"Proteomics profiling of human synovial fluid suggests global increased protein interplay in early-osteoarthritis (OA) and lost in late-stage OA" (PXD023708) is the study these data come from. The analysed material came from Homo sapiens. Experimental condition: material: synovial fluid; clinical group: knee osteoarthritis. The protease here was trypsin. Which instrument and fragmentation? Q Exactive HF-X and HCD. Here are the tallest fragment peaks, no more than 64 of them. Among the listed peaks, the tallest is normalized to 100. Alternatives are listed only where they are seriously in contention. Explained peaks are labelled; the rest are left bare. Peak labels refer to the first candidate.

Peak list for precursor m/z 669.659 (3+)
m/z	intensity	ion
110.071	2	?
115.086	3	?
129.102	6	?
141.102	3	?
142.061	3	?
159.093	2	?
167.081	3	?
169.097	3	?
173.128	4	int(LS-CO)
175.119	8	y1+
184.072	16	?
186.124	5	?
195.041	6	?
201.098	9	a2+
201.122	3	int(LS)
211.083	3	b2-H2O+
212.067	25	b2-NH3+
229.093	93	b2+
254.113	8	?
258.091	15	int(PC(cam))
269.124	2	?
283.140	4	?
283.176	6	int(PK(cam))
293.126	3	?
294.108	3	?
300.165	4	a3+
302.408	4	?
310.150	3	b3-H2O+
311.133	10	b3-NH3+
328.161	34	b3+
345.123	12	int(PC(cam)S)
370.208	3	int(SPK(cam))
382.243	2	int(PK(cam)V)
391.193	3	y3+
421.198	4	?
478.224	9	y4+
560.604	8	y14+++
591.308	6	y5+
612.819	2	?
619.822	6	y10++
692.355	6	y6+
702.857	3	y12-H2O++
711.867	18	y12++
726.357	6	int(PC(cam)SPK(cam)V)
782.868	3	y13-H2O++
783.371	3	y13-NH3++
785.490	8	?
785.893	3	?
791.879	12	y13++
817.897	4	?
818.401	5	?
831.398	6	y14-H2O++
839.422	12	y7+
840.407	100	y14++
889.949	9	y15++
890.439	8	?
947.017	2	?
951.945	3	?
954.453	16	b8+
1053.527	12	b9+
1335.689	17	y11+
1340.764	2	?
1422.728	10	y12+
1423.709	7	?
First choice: NNVPC(cam)SPK(cam)VDFTLSSER
Confidence: moderate, 75%
Lower-ranked matches: something unlisted (very low, 25%)